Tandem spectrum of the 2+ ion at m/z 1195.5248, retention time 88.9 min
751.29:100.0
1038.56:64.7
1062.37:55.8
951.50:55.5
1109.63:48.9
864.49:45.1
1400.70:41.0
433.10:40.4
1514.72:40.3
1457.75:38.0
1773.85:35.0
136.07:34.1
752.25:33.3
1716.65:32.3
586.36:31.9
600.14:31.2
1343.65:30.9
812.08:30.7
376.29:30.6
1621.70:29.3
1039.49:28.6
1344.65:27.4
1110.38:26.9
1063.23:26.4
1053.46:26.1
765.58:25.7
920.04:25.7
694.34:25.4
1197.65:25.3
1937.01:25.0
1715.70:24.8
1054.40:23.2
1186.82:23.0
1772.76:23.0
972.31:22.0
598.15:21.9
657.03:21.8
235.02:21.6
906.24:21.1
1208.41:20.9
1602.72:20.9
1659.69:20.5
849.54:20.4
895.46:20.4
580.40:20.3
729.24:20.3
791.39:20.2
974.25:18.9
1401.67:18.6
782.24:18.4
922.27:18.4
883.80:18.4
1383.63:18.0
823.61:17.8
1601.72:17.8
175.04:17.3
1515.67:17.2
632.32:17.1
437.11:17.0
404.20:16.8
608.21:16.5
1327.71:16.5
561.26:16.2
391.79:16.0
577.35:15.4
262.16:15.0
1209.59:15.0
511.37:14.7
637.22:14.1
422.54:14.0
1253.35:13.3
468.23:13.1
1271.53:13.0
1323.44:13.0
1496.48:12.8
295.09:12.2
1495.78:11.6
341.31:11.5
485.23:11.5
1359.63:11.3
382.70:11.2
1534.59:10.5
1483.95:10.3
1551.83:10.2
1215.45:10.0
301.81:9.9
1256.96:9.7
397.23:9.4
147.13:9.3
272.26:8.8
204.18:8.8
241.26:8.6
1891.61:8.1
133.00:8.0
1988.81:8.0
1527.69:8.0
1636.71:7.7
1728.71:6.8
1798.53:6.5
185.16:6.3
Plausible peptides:
  FGYSYGGGSGGGFSASSLGGGFGGGSR [99%]
Modified residues: none | Chemical formula: C104H144N30O36 | Calculated mass: 2389.0360 Da | Share of listed intensity explained: 45%
Assignments:
* 175.04 = y1
* 262.16 = y2
* 376.29 = y4
* 433.10 = y5
* 580.40 = y6
* 637.22 = y7
* 694.34 = y8
* 751.29 = y9
* 864.49 = y10
* 951.50 = y11
* 1038.56 = y12
* 1109.63 = y13
* 1343.65 = y15
* 1400.70 = y16
* 1457.75 = y17
* 1514.72 = y18
* 1601.72 = y19
* 1715.70 = y21
* 1772.76 = y22
* 1383.63 = y16-NH3
* 1621.70 = b18-H2O
* 1186.82 = prec-H2O^2
* 136.07 = Y immonium
* 752.25 = y9 iso1
* 1039.49 = y12 iso1
* 1344.65 = y15 iso1
* 1401.67 = y16 iso1
* 1515.67 = y18 iso1
* 1602.72 = y19 iso1
* 1716.65 = y21 iso1

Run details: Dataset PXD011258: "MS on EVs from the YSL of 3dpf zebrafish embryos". Organism of origin: Danio rerio. Recorded for this sample: material: extracellular vesicles. The proteins were cleaved with trypsin. For these measurements the instrument was LTQ Orbitrap and fragmentation was done by HCD. Low-resolution MS/MS; allow 0.5 m/z on fragment masses.